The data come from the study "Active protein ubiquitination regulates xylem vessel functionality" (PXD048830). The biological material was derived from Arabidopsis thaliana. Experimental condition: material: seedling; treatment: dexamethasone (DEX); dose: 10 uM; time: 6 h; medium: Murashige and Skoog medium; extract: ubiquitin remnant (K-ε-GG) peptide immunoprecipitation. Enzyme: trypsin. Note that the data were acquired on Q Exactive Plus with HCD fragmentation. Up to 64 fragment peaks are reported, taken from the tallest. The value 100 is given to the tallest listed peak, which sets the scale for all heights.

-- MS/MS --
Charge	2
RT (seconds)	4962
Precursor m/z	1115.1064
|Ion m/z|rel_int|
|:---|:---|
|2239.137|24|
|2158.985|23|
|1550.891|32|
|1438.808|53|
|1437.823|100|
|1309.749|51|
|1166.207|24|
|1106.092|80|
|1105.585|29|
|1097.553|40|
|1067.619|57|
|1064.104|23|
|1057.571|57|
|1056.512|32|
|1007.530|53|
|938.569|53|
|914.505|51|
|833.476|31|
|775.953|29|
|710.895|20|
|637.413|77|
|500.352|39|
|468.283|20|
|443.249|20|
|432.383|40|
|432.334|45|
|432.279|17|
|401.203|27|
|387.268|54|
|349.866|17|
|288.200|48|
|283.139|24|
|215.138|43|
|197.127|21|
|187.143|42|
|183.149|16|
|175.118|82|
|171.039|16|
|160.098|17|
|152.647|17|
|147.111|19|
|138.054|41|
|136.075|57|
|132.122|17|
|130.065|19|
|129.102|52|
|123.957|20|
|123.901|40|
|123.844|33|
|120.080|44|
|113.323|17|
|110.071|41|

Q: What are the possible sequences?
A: TLADYDIQK[+114.0429]ESTLHLVLR
Probability: 0.90

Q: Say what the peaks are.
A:
110.071	H immonium
136.075	Y immonium
175.118	y1
187.143	a2
197.127	b2-H2O
215.138	b2
288.200	y2
387.268	y3
401.203	b4
500.352	y4
637.413	y5
710.895	y11-NH3^2
775.953	y12^2
833.476	y13^2
938.569	y8
1067.619	y9
1106.092	parent-H2O^2
1309.749	y10
1437.823	y11
1550.891	y12

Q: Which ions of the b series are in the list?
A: b2 and b4.

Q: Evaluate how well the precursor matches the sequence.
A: Calculated m/z 1115.0973 implies an error of +8.1 ppm.

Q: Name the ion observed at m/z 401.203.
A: Peak m/z 401.203 -> b4: the first 4 residues (TLAD), charge 1+.

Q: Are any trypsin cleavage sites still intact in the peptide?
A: No missed sites.